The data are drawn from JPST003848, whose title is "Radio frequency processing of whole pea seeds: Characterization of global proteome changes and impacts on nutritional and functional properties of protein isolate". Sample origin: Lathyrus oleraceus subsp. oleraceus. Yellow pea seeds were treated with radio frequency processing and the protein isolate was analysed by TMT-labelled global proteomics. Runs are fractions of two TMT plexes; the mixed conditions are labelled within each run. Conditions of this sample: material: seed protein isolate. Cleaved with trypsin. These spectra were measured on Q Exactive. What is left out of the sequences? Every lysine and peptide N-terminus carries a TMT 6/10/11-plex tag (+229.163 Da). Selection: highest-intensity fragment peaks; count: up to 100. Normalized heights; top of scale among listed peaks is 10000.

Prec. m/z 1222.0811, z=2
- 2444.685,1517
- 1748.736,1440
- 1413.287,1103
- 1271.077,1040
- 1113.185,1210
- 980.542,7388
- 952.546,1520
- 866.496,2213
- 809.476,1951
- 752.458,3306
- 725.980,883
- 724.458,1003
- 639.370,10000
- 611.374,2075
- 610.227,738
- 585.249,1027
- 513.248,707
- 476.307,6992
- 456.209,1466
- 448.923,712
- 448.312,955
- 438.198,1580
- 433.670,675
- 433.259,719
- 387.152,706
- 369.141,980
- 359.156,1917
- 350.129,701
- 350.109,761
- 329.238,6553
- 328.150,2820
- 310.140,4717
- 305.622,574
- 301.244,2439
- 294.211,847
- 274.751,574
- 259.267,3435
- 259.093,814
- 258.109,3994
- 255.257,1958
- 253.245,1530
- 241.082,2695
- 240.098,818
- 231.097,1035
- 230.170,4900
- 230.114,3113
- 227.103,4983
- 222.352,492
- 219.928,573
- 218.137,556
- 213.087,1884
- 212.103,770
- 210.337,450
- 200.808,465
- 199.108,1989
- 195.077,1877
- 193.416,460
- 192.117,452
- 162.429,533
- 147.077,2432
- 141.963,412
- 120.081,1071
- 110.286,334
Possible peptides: {"VFYLGGNPETEFPETQEEQ": 0.90}
Modified residues: only the fixed ones
Neutral mass: 2442.148 Da
Cleavage: one end was not made by the enzyme
Stretches of unproven order: P8-E18
Peak identities:
* 147.077 = y1
* 329.238 = b1
* 476.307 = b2
* 639.370 = b3
* 752.458 = b4
* 809.476 = b5
* 866.496 = b6
* 980.542 = b7
* 258.109 = y2-H2O
* 259.093 = y2-NH3
* 387.152 = y3-H2O
* 301.244 = a1
* 448.312 = a2
* 611.374 = a3
* 724.458 = a4
* 952.546 = a7
* 199.108 = internal-PE-CO
* 212.103 = internal-NP
* 213.087 = internal-ET-H2O
* 227.103 = internal-PE
* 230.114 = internal-TQ
* 231.097 = internal-ET
* 310.140 = internal-PET-H2O
* 328.150 = internal-PET
* 359.156 = internal-ETQ
* 456.209 = internal-PETQ
* 585.249 = internal-PETQE
* 120.081 = imm(F)
* 230.170 = intact tag